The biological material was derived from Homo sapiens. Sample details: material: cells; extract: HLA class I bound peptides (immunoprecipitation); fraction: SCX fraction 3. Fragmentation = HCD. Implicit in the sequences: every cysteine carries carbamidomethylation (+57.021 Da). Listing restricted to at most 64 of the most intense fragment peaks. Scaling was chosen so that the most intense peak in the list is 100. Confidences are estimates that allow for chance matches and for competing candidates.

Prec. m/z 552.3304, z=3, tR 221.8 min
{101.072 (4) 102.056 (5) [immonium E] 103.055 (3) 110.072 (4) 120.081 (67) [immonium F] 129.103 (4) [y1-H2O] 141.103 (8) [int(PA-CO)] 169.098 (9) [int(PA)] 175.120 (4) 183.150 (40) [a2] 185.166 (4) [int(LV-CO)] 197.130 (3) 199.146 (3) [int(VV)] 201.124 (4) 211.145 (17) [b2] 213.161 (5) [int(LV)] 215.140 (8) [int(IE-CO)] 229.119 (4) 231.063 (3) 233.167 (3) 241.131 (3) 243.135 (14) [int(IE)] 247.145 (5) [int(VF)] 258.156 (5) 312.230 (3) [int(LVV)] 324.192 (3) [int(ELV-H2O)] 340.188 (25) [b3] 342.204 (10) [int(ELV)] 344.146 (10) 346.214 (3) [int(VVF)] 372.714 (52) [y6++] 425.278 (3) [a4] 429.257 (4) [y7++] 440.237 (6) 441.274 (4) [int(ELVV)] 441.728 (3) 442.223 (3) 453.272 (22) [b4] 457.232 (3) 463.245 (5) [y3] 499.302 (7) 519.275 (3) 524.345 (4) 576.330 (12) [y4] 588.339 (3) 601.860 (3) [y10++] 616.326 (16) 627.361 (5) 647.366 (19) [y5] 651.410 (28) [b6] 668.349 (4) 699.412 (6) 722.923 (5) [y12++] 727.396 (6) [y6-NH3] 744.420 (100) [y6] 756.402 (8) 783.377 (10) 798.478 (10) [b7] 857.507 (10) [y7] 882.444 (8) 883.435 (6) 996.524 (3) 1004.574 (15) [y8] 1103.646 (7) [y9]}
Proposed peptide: PIELVVFLPALCRK
Match confidence: 99%
Other contenders: none close
Elemental formula: C78H131N19O18S | Calculated mass: 1653.9640 Da | Mass error: +3.2 ppm | Share of listed intensity explained: 78% | Source protein: Large ribosomal subunit protein eL8 (RPL7A, P62424) | Taxon: Homo sapiens